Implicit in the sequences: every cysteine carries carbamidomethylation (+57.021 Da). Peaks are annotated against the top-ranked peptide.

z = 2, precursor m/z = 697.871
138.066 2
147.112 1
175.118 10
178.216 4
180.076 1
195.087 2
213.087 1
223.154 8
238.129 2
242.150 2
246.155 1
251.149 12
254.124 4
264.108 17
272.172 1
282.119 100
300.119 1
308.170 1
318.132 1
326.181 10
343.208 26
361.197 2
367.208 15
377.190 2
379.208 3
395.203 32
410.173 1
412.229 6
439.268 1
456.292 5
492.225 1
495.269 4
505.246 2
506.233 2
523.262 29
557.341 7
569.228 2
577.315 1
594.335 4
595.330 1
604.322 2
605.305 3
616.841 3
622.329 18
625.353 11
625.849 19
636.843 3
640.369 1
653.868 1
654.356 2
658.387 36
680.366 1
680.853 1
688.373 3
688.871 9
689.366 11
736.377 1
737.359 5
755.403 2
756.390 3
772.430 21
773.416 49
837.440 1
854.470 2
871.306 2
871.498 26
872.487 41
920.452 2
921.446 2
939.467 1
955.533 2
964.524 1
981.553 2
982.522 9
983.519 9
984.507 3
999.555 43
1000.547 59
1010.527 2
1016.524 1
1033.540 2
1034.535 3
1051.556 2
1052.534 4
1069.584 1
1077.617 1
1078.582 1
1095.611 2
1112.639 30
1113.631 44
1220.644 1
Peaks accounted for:
175.12: y1 +R
246.16: y2 +A
343.21: y3 +P
456.29: y4 +L
557.34: y5 +T
658.39: y6 +T
773.42: y7 +N[Deamidated]
872.49: y8 +V
1000.55: y9 +Q
1113.63: y10 +L
625.85: y11++ +H
654.36: y12++ +G
282.12: b3 +SGH
395.20: b4 +L
523.26: b5 +Q
622.33: b6 +V
737.36: b7 +N[Deamidated]
1052.53: b10 +TTL
326.18: y3-NH3
439.27: y4-NH3
640.37: y6-H2O
755.40: y7-H2O
756.39: y7-NH3
854.47: y8-H2O
982.52: y9-H2O
983.52: y9-NH3
1095.61: y10-H2O
616.84: y11-H2O++
264.11: b3-H2O
377.19: b4-H2O
505.25: b5-H2O
506.23: b5-NH3
604.32: b6-H2O
605.31: b6-NH3
921.45: b9-H2O
1034.54: b10-H2O
254.12: a3
367.21: a4
495.27: a5
594.34: a6
688.87: parent-H2O++
689.37: parent-NH3++
195.09: internal GH
223.15: internal HL-CO
242.15: internal LQ
251.15: internal HL
308.17: internal GHL
379.21: internal HLQ
Best match: SGHLQVN[Deamidated]TTLPAR [0.99]
Modified residues: deamidation on N7; Intensity explained: 76%; Cleavages seen: 12 of 12; Source protein: RPE-retinal G protein-coupled receptor (RGR, P47804); Residues: 206-218; Stretches of unproven order: none

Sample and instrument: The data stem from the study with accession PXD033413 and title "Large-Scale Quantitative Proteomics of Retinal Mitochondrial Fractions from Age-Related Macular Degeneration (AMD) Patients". Sample organism: Homo sapiens. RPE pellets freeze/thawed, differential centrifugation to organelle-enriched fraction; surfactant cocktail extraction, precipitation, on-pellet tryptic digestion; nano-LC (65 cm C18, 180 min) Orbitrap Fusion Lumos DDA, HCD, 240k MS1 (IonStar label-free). Sample conditions: material: retinal pigment epithelium, organelle-enriched fraction; clinical group: early AMD (Minnesota Grading System stage 2). The digest was prepared with trypsin. Analysis was carried out on Orbitrap Fusion Lumos.